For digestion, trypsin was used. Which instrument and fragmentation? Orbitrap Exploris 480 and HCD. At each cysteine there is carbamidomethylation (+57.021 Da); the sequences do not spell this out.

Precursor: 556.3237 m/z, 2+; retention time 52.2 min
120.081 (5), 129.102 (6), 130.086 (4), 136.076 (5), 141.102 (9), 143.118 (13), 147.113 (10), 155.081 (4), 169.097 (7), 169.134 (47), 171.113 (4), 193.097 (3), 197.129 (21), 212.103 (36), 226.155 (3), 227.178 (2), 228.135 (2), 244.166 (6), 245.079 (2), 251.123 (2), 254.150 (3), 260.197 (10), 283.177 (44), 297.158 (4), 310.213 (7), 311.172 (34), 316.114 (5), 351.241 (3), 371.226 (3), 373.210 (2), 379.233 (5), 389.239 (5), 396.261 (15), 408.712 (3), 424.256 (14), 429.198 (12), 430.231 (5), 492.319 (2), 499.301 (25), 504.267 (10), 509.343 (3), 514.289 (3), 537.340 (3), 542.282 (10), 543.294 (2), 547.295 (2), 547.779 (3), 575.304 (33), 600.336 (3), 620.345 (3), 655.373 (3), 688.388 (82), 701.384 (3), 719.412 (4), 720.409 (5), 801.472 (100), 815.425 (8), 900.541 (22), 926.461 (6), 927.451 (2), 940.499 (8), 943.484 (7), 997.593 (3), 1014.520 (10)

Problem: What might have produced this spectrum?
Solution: GGPVILADEIK - 0.99

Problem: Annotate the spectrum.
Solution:
y1 147.113
y2 260.197
y3 389.239
y4 504.267
y5 575.304
y6 688.388
y7 801.472
y8 900.541
y9 997.593
y9 2+ 499.301
b3 212.103
b4 311.172
b5 424.256
b6 537.340
y1-H2O 129.102
y1-NH3 130.086
y3-H2O 371.226
a4 283.177
a5 396.261
a6 509.343
internal GP 155.081
internal PV-CO 169.134
internal PV 197.129
internal DE 245.079
internal GPV 254.150
internal PVI 310.213
internal ADE 316.114
internal LADE 429.198

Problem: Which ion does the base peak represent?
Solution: Peak m/z 801.472 -> y7: the last 7 residues (ILADEIK), charge 1+.

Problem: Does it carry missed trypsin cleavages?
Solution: No.

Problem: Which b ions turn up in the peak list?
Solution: b3, b4, b5 and b6.

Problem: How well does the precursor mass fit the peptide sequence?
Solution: Expected m/z 556.3215; deviation +3.9 ppm.